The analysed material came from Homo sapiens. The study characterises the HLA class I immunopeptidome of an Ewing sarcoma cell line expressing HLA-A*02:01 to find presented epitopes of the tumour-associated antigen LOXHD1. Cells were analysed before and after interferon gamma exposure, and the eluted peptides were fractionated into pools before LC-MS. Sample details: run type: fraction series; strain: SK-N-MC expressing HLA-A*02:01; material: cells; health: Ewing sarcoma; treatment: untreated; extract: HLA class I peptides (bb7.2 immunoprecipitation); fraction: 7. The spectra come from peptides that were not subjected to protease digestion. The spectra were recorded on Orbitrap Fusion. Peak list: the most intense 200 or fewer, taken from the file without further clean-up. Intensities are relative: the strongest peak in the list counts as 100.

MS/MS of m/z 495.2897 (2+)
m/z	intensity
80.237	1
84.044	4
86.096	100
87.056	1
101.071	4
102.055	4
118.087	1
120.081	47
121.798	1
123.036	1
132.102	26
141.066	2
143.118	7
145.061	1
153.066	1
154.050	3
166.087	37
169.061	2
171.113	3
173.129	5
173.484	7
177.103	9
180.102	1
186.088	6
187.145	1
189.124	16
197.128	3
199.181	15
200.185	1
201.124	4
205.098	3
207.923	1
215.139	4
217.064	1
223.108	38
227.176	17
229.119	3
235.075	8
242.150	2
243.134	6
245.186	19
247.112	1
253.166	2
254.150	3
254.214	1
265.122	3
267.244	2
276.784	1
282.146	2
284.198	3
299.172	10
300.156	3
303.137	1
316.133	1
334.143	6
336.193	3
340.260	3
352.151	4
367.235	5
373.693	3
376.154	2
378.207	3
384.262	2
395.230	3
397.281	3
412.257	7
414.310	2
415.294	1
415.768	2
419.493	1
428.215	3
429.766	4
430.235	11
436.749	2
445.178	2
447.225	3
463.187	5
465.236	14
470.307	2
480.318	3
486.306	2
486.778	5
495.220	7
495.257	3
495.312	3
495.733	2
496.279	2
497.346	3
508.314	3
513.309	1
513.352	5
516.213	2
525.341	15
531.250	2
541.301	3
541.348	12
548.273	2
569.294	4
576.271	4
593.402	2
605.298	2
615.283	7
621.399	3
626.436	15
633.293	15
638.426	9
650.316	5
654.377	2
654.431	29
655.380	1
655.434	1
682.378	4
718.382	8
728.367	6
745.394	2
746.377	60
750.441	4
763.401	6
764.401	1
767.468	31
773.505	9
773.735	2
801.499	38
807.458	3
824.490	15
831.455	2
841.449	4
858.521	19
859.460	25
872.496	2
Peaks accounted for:
166.087: y1 +F
223.108: y2 +G
352.151: y3 +E
465.236: y4 +L
650.316: y6 +GQ
763.401: y7 +I
227.176: b2 +LL
340.260: b3 +I
397.281: b4 +G
525.341: b5 +Q
638.426: b6 +L
767.468: b7 +E
824.490: b8 +G
205.098: y2-H2O
334.143: y3-H2O
447.225: y4-H2O
576.271: y5-NH3
633.293: y6-NH3
745.394: y7-H2O
746.377: y7-NH3
859.460: y8-NH3
508.314: b5-NH3
621.399: b6-NH3
750.441: b7-NH3
807.458: b8-NH3
199.181: a2
497.346: a5
486.778: prec-NH3 2+
143.118: IG-CO internal
171.113: IG internal
186.088: GQ internal
215.139: LE-CO internal
242.150: QL internal
243.134: LE internal
282.146: LEG-H2O internal
284.198: LIG internal
299.172: IGQ internal
300.156: LEG internal
412.257: LIGQ internal
428.215: GQLE internal
84.044: immonium E-H2O
86.096: immonium L/I
101.071: immonium Q
102.055: immonium E
120.081: immonium F
200.185: a2 isotope
764.401: y7 isotope
Peptide call: LLIGQLEGF
Match confidence: 0.99
Formula: C47H76N10O13 | Calculated monoisotopic mass: 988.5593 Da | Error: +5.6 ppm | Share of listed intensity explained: 59% | Bonds covered: 7 of 8 | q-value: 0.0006 | From protein: Gamma-parvin (PARVG, Q9HBI0) | Species: Homo sapiens
Another precursor seems to contribute: RLLSALFGI, 2+, precursor 495.31. Ions: y1 132.102, y2 189.124, y3 336.193, b4 470.307, b5 541.348, b6 654.431, b7 801.499, b8 858.521